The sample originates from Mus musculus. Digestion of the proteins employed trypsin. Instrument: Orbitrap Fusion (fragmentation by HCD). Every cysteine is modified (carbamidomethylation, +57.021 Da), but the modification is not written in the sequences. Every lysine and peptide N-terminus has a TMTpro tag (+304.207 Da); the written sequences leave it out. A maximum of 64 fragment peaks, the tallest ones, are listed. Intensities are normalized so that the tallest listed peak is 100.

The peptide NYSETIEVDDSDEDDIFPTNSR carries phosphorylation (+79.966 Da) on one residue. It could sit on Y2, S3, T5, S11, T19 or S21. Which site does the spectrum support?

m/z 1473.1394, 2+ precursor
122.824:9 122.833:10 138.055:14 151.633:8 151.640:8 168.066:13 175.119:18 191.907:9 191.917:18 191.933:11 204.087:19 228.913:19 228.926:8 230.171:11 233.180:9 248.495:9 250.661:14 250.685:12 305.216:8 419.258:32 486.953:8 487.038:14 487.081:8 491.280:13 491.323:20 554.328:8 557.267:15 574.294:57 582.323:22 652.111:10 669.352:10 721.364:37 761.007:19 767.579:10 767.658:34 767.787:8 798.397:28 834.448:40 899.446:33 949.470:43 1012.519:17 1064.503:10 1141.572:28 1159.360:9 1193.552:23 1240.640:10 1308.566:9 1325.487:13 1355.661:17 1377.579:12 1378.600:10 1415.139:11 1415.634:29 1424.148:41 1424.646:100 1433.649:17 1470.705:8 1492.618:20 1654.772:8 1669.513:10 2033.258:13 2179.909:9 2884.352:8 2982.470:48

The peptide is NYSETIEVDDS(ph)DEDDIFPTNSR, with the modification on S11. A fit to b5 at 899.446, b7 at 1141.572 and b9 at 1355.661 is obtained with S11 and not with T5. For b4 at 798.397, b5 at 899.446 and b7 at 1141.572, S11 gives a match and placement on S3 gives none. Modification at S11 explains y5 at 574.294, y7 at 834.448 and y8 at 949.470; modification at T19 does not.

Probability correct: 99%
Ion assignments: precursor-H3PO4(2+) iso1 = 1424.646; y5 = 574.294; y8 = 949.470; precursor-H3PO4(2+) = 1424.148; y7 = 834.448; y6 = 721.364; b5 = 899.446; b1 = 419.258; b7 = 1141.572; b4 = 798.397; y10 = 1193.552; b2 = 582.323; y13-H3PO4 = 1492.618; y1 = 175.119; b9 = 1355.661; b6 = 1012.519; y5-NH3 = 557.267; y12-H3PO4 = 1377.579; b3 = 669.352; y9 = 1064.503; b8 = 1240.640; y11 = 1308.566; a2 = 554.328; cleaved tag = 305.216; b10 = 1470.705